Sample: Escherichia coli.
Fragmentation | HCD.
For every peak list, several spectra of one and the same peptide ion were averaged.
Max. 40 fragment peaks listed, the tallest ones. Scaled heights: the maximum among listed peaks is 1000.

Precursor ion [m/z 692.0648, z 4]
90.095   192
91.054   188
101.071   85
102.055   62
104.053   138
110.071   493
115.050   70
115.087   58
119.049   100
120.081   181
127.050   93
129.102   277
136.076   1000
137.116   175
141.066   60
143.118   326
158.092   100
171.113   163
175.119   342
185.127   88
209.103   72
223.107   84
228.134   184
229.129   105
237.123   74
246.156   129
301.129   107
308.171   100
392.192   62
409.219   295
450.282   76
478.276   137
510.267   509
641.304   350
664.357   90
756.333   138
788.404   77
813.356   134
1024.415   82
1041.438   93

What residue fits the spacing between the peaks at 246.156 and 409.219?
It works out to 163.063, which fits tyrosine (Y) (residue mass 163.063).

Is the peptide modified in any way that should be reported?
No.

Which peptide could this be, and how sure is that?
AVGLHYFSKGNGENSYGGNGDMTYAR
Reliability: 99%

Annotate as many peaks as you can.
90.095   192 [unknown]
91.054   188 [unknown]
101.071   85 [unknown]
102.055   62 [Imm-E]
104.053   138 [Imm-M]
110.071   493 [Imm-H]
115.050   70 [int GG]
115.087   58 [unknown]
119.049   100 [unknown]
120.081   181 [Imm-F]
127.050   93 [unknown]
129.102   277 [unknown]
136.076   1000 [Imm-Y]
137.116   175 [unknown]
141.066   60 [unknown]
143.118   326 [a2+]
158.092   100 [y1-NH3+]
171.113   163 [b2+]
175.119   342 [y1+]
185.127   88 [unknown]
209.103   72 [unknown]
223.107   84 [unknown]
228.134   184 [b3+]
229.129   105 [y2-NH3+]
237.123   74 [unknown]
246.156   129 [y2+]
301.129   107 [int HY]
308.171   100 [int GLH]
392.192   62 [unknown]
409.219   295 [y3+]
450.282   76 [a5+]
478.276   137 [b5+]
510.267   509 [y4+]
641.304   350 [y5+]
664.357   90 [unknown]
756.333   138 [y6+]
788.404   77 [b7+]
813.356   134 [y7+]
1024.415   82 [y10-NH3+]
1041.438   93 [y10+]

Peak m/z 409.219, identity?
The peak at m/z 409.219 is the ion y3+, which here means the last 3 residues (YAR), charge 1+.

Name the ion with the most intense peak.
The peak at m/z 136.076 belongs to Imm-Y, i.e. the immonium ion of tyrosine.

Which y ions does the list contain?
y1, y2, y3, y4, y5, y6, y7 and y10.

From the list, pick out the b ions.
b2, b3, b5 and b7.